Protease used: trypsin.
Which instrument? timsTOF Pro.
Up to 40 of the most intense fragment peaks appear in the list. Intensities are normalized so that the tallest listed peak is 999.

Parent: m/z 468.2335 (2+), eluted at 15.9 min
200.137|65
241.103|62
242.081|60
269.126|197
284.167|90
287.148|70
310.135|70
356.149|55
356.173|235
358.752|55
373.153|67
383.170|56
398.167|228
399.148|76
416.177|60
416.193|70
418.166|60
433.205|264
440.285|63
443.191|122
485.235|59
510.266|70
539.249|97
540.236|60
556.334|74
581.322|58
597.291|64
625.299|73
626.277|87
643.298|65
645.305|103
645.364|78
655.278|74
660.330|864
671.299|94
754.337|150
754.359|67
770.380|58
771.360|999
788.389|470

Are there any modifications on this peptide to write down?
Negative.

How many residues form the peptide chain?
7 residues in total.

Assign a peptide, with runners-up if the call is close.
FQNLEER (prob. 90%)

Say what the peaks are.
- b3-17, 373.153
- y3-17, 416.177
- y3, 433.205
- internal QNLE, 485.235
- y5-17, 643.298
- y5, 660.330
- y6-18, 770.380
- y6-17, 771.360
- y6, 788.389

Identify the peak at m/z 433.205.
m/z 433.205: y3, the last 3 residues (EER), charge 1+.

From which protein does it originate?
Clusterin (Q5NDK4, Oncorhynchus mykiss), residues 175 to 181; number of other genes with the same peptide: 7.